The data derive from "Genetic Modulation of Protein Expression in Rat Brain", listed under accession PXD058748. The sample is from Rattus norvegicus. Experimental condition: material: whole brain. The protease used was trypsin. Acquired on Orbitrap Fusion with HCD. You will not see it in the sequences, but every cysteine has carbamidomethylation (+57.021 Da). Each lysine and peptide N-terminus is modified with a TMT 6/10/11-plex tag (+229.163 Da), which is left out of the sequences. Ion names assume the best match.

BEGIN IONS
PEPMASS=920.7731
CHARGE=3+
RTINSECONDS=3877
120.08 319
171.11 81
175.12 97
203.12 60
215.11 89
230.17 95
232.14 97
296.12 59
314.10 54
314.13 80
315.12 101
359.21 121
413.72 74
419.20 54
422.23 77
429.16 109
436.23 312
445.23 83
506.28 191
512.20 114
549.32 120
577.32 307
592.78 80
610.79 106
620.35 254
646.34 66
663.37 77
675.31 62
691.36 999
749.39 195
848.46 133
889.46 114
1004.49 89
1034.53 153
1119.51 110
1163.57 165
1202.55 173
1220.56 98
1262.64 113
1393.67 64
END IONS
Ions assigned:
175.12  y1
232.14  y2
436.23  y4
549.32  y5
620.35  y6
749.39  y7
848.46  y8
1034.53  y10
1163.57  y11
1262.64  y12
1393.67  y13
359.21  b1
506.28  b2
577.32  b3
691.36  b4
889.46  b6
1004.49  b7
1119.51  b8
1220.56  b9
215.11  y2-NH3
419.20  y4-NH3
1202.55  b9-H2O
663.37  a4
171.11  int(AV)
296.12  int(PTD-H2O)
314.13  int(PTD)
429.16  int(PTDD)
120.08  imm F
230.17  intact tag
Rank 1: EFANPTDDTFMVEDAVEAIGFGR (99%)
Elemental formula: C119[13C]4H183N28[15N]O41S; Matched intensity: 85%; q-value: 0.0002; Organism: Rattus norvegicus; Stretches of unproven order: P5-T6, D14-A15, G20-F21